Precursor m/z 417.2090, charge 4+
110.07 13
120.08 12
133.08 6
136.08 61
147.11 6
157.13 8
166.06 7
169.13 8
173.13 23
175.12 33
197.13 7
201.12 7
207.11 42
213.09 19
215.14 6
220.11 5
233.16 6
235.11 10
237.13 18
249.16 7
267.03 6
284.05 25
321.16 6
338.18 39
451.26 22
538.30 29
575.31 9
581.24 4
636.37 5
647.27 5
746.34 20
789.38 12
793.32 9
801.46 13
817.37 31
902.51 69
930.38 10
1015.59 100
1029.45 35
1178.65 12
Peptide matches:
1. VHWEHGAPDVSLYR: 0.99
Molecular formula: C76H108N22O21 | Mass error: +0.6 ppm | Backbone bonds with an ion: 8 of 13 | Protein match: Collagen alpha-1(XII) chain (col12a1a, A0AB32TBL0) | Protein positions: 1673-1686 | Protein's organism: Danio rerio | Neutral mass: 1664.807 Da | Order not shown by the fragments: V1-H2, W3-G6, P8-D9
Ions assigned:
Imm-H: 110.07
Imm-Y: 136.08
internal-SL-CO: 173.13
y1+: 175.12
internal-SL: 201.12
internal-PD: 213.09
b2+: 237.13
y2-NH3+: 321.16
y2+: 338.18
y3+: 451.26
y4+: 538.30
b6+: 746.34
a7+: 789.38
b7+: 817.37
b9+: 1029.45

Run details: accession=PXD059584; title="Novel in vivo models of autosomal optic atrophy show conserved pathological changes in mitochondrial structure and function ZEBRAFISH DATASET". The sample was prepared from Danio rerio. Recorded for this sample: material: larval heads. Enzymatic digestion was performed using trypsin. Spectra were acquired on Q Exactive. Fragment m/z values are singly charged equivalents where a charge could be assigned, and as recorded otherwise.